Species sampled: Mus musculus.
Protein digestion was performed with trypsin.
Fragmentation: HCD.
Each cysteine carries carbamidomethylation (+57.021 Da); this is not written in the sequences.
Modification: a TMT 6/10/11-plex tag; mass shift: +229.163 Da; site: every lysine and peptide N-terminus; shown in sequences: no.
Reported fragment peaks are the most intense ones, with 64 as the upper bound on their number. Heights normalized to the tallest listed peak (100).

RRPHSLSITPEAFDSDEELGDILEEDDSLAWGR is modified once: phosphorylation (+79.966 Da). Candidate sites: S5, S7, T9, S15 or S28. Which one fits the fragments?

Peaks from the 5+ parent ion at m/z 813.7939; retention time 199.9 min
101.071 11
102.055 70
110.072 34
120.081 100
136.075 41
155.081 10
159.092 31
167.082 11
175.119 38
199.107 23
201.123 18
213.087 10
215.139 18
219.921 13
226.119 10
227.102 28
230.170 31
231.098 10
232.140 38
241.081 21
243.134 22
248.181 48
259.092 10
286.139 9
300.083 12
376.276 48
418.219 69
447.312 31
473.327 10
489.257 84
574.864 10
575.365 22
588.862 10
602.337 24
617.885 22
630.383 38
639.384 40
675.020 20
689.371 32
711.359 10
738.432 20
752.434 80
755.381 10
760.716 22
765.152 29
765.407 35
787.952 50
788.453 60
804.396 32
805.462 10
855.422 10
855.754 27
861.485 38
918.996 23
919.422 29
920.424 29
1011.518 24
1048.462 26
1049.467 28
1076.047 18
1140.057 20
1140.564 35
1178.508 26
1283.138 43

S15 accounts for b9++ at 639.384, b11++ at 752.434 and b12++ at 787.952, which T9 cannot do. Putting the modification on S15 matches b9++ at 639.384, b11++ at 752.434 and b12++ at 787.952; putting it on S7 does not. Checked against b9++ at 639.384, b11++ at 752.434 and b12++ at 787.952: S15 fits, no fit for S5. The modification is on S15: RRPHSLSITPEAFDS[Phospho]DEELGDILEEDDSLAWGR.

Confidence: 0.99
Peak identities:
| m/z | ion |
|---|---|
| 102.055 | imm(E) |
| 110.072 | imm(H) |
| 120.081 | imm(F) |
| 159.092 | imm(W) |
| 175.119 | y1+ |
| 199.107 | internal TP |
| 201.123 | internal SL |
| 215.139 | internal IT |
| 227.102 | internal PE |
| 230.170 | cleaved tag |
| 231.098 | internal EE-CO |
| 232.140 | y2+ |
| 241.081 | internal EE-H2O |
| 243.134 | internal EL |
| 259.092 | internal EE |
| 286.139 | internal LGD |
| 418.219 | y3+ |
| 489.257 | y4+ |
| 588.862 | b8++ |
| 602.337 | y5+ |
| 630.383 | b9-H2O++ |
| 639.384 | b9++ |
| 689.371 | y6+ |
| 752.434 | b11++ |
| 787.952 | b12++ |
| 788.453 | b12++ isotope |
| 804.396 | y7+ |
| 861.485 | b13++ |
| 918.996 | b14++ |
| 919.422 | y8+ |
| 920.424 | y8+ isotope |
| 1048.462 | y9+ |
| 1049.467 | y9+ isotope |
| 1140.057 | b18-H3PO4++ |
| 1140.564 | b18-H3PO4++ isotope |